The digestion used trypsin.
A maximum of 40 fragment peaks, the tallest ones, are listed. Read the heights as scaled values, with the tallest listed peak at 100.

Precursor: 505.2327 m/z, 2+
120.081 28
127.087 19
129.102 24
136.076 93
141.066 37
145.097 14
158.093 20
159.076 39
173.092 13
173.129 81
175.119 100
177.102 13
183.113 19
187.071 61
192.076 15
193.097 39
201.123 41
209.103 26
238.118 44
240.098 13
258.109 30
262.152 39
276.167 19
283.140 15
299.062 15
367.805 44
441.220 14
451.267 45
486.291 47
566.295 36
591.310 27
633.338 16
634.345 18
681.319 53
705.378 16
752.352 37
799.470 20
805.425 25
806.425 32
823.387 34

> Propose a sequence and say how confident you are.
ADAADDLYR
Match probability: 99%

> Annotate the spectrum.
175.119 is y1 +R, 451.267 is y3 +LY, 566.295 is y4 +D, 681.319 is y5 +D, 752.352 is y6 +A, 823.387 is y7 +A, 187.071 is b2 +AD, 258.109 is b3 +A, 158.093 is y1-NH3, 240.098 is b3-H2O, 159.076 is a2, 136.076 is imm(Y)

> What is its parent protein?
Arf-GAP with dual PH domain-containing protein 1 (PTSG_04092, F2U6K2, Salpingoeca rosetta), residues 212 to 220.

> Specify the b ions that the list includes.
b2 and b3.

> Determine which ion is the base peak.
The ion y1 gives the peak at m/z 175.119; it corresponds to the last residue (R), charge 1+.